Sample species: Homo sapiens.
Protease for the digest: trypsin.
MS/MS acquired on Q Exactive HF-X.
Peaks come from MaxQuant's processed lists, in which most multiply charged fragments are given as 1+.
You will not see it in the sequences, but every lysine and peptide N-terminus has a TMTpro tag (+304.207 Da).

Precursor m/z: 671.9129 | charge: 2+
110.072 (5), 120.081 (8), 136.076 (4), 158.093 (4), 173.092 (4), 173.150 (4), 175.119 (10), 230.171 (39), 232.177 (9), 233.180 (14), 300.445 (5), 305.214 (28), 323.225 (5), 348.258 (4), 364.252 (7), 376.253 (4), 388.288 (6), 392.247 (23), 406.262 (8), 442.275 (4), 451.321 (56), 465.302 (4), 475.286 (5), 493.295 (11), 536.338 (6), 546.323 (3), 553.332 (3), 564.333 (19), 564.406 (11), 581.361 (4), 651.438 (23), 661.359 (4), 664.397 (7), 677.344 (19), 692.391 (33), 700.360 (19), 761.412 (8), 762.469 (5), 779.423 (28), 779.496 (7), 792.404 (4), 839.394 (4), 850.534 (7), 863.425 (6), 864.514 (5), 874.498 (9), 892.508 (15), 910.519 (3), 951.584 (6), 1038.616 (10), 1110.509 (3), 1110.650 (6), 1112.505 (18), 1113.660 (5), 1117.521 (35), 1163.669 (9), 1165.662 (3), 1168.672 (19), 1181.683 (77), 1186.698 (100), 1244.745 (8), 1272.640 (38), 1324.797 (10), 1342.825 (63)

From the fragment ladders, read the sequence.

Neutral mass 1341.811 Da (precursor m/z 671.9129, 2+).

y series | from C-terminus | start H2O + H+ (19.018):
y1 451.321: +432.303 = K(+304.21)
y2 564.406: +113.085 = L/I
y3 651.438: +87.032 = S
y4 779.496: +128.058 = Q
y5 850.534: +71.038 = A
y6 951.584: +101.050 = T
Delta (MH+ - last y): 391.23 = S with the terminal +304.21

b series read N-terminus first; origin at a proton (1.007):
b1 392.247: +391.240 = S with the terminal +304.21
b2 493.295: +101.048 = T
b3 564.333: +71.038 = A
b4 692.391: +128.058 = Q
b5 779.423: +87.032 = S
b6 892.508: +113.085 = L/I
From the end of the b ladder to the whole peptide (MH+, less water): 432.30 = K(+304.21)

The peptide in the match is STAQSLK, at 1341.811 Da by calculation. The mass differences alone cannot distinguish L from I.

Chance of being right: 99%
Fragment assignments: whole tag (305.214), a1 (364.252), b1 (392.247), y1 (451.321), a2 (465.302), b2-H2O (475.286), b2 (493.295), a3 (536.338), b3-H2O (546.323), b3 (564.333), y2 (564.406), y3 (651.438), a4 (664.397), b4 (692.391), b5-H2O (761.412), y4-NH3 (762.469), b5 (779.423), y4 (779.496), y5 (850.534), a6 (864.514), b6-H2O (874.498), b6 (892.508), y6 (951.584), p (1342.825)